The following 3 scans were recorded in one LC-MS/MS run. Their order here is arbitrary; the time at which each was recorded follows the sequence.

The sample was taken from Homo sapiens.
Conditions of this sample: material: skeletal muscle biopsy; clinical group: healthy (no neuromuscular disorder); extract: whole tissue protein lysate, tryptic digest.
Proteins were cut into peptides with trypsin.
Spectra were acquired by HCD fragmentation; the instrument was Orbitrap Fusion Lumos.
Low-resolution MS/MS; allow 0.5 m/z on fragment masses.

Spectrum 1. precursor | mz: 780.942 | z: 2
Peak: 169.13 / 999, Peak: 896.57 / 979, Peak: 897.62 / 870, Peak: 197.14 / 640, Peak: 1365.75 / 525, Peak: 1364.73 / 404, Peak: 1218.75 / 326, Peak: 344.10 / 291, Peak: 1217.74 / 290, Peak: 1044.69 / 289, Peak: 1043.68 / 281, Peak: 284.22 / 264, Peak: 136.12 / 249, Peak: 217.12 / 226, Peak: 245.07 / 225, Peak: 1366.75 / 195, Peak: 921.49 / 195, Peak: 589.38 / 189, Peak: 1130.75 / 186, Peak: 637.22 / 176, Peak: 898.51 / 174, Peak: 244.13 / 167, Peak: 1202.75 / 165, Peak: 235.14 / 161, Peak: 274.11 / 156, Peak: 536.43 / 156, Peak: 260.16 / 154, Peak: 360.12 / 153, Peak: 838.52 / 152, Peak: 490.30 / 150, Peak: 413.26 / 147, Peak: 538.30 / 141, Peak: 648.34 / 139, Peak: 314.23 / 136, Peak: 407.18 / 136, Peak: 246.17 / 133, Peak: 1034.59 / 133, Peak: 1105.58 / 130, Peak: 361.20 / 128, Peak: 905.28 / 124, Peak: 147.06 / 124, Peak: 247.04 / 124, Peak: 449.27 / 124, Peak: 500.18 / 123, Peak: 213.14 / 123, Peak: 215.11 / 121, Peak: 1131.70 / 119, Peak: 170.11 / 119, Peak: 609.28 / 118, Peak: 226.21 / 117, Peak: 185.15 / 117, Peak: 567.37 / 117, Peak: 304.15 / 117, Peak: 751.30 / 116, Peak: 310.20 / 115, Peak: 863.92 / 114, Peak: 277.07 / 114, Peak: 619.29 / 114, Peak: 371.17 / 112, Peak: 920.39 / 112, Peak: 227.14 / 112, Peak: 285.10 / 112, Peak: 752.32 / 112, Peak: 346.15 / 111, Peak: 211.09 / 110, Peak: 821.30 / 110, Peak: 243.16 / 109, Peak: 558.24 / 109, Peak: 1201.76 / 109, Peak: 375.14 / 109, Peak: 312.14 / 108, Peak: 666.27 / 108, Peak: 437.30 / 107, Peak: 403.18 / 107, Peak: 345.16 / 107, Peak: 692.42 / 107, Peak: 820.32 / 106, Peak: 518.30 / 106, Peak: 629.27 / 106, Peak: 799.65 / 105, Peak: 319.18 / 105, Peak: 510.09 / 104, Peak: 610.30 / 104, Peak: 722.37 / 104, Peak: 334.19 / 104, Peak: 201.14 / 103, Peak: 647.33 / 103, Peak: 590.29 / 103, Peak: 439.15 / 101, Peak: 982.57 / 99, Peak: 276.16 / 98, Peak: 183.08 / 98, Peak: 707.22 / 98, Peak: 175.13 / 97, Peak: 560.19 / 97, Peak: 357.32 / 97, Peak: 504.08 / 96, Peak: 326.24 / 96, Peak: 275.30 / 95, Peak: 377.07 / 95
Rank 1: PVFSSFPPIVETLK
Est. probability: 0.99
Not ruled out: none
Fragment ions: y1 at 147.06 | a2 at 169.13 | b2 at 197.14 | y2-NH3 at 243.16 | y2 at 260.16 | b3-H2O at 326.24 | a4 at 403.18 | b4-H2O at 413.26 | y4 at 490.30 | b5-H2O at 500.18 | b5 at 518.30 | y5 at 589.38 | b6-H2O at 647.33 | y7 at 799.65 | y8 at 896.57 | y9 at 1043.68 | y10 at 1130.75 | y10 13C at 1131.70 | y11 at 1217.74 | y12 at 1364.73
RT (min): 80.0

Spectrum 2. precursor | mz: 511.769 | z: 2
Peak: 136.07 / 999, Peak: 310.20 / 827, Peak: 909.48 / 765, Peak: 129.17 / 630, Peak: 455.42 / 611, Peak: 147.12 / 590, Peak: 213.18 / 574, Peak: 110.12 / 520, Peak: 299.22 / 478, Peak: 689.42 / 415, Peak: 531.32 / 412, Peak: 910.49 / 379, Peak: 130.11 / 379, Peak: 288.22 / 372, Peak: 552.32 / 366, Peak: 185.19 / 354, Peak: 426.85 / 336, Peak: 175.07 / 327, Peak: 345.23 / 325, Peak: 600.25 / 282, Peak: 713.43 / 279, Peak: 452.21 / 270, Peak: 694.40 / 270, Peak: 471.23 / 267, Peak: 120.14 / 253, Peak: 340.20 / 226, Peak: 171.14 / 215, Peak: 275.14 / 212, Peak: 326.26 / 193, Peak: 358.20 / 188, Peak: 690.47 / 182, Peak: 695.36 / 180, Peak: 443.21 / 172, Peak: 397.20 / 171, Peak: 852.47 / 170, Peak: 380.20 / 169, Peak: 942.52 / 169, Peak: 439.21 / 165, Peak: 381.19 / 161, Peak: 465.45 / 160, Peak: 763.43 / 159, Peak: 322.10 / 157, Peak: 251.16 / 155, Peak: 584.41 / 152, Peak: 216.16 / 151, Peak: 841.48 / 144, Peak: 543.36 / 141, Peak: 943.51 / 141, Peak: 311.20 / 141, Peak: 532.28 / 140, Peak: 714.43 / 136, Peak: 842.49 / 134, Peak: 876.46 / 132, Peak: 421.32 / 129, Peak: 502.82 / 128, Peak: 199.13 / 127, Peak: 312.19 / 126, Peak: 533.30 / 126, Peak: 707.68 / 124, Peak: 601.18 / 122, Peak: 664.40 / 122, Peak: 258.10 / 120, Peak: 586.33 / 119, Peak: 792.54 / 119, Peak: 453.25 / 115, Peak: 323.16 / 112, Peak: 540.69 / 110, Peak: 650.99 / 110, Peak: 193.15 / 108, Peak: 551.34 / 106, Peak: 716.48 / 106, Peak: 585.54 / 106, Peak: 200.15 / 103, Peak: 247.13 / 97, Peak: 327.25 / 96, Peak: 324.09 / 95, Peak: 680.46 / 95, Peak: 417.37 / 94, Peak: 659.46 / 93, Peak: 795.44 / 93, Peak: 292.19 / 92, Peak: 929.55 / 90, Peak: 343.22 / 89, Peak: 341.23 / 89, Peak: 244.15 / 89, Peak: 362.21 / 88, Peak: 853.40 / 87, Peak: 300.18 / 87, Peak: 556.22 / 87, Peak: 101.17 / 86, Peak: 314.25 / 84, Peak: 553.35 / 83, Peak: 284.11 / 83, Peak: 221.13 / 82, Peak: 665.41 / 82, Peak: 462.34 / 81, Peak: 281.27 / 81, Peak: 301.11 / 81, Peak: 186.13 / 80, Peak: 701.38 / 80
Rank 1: IGYHLEYK
Est. probability: 0.99
Not ruled out: none
Fragment ions: Imm-H at 110.12 | y1-H2O at 129.17 | Imm-Y at 136.07 | y1 at 147.12 | b2 at 171.14 | y2-H2O at 292.19 | y2 at 310.20 | y5^2 at 345.23 | y6^2 at 426.85 | y3 at 439.21 | y7^2 at 455.42 | b4 at 471.23 | precursor-H2O^2 at 502.82 | y4 at 552.32 | y4 13C at 553.35 | b5 at 584.41 | y5 at 689.42 | y5 13C at 690.47 | b6 at 713.43 | b6 13C at 714.43 | y6 at 852.47 | y6 13C at 853.40 | b7 at 876.46 | y7 at 909.48 | y7 13C at 910.49
RT (min): 26.1

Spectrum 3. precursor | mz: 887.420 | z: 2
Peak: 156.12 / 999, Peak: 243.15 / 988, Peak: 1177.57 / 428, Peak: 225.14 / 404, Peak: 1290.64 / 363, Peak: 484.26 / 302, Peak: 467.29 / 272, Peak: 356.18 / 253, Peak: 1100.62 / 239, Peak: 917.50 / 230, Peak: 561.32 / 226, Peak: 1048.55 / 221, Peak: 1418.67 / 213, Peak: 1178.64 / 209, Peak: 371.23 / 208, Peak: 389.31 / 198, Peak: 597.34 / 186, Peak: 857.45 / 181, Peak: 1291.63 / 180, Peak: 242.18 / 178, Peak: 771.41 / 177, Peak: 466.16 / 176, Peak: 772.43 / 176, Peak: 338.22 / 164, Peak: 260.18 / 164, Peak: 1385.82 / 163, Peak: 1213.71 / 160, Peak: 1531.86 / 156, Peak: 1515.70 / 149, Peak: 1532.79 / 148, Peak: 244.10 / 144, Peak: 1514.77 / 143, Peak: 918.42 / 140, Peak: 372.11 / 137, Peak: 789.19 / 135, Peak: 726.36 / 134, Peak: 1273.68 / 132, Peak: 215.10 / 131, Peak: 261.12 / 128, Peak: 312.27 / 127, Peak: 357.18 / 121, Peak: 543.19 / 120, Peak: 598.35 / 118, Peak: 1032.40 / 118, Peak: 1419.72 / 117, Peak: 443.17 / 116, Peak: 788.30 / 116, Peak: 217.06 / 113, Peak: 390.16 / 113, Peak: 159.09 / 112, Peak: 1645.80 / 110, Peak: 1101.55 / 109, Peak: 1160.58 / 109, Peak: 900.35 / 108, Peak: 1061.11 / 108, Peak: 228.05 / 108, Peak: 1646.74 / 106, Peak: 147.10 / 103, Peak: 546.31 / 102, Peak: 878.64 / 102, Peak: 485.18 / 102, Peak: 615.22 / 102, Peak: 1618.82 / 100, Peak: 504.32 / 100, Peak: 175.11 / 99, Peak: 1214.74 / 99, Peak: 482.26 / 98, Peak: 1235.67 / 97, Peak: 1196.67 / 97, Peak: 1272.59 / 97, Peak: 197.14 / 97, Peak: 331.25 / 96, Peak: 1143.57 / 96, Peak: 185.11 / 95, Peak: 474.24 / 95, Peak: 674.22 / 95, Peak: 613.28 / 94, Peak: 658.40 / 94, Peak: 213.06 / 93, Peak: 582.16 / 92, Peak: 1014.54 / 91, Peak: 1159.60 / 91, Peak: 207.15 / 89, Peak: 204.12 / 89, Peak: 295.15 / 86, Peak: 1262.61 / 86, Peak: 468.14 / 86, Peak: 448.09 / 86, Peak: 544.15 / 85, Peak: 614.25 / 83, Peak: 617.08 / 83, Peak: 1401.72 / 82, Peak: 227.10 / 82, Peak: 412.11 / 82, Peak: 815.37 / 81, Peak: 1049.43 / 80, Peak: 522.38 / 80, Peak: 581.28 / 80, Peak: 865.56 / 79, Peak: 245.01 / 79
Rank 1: KMEGDLNEMEIQLSH
Est. probability: 0.90
Not ruled out: none
Fragment ions: y1 at 156.12 | y2-H2O at 225.14 | b2-H2O at 242.18 | y2 at 243.15 | b2 at 260.18 | y3-H2O at 338.22 | y3 at 356.18 | b3-H2O at 371.23 | b3 at 389.31 | y4-NH3 at 467.29 | y4-NH3 13C at 468.14 | y4 at 484.26 | y4 13C at 485.18 | b5-H2O at 543.19 | b5 at 561.32 | y5 at 597.34 | b6 at 674.22 | y6 at 726.36 | b7-NH3 at 771.41 | y7 at 857.45 | precursor-H2O^2 at 878.64 | b8 at 917.50 | b8 13C at 918.42 | b9 at 1048.55 | b9 13C at 1049.43 | y9 at 1100.62 | y9 13C at 1101.55 | b10-H2O at 1159.60 | b10-NH3 at 1160.58 | b10 at 1177.57 | b10 13C at 1178.64 | y10 at 1213.71 | y10 13C at 1214.74 | a11 at 1262.61 | b11-H2O at 1272.59 | b11-NH3 at 1273.68 | b11 at 1290.64 | b11 13C at 1291.63 | y12 at 1385.82 | b12-NH3 at 1401.72 | b12 at 1418.67 | b12 13C at 1419.72 | y13 or b13-NH3 at 1514.77 | b13 at 1531.86 | b13 13C at 1532.79 | b14 at 1618.82 | y14 at 1645.80 | y14 13C at 1646.74
RT (min): 46.0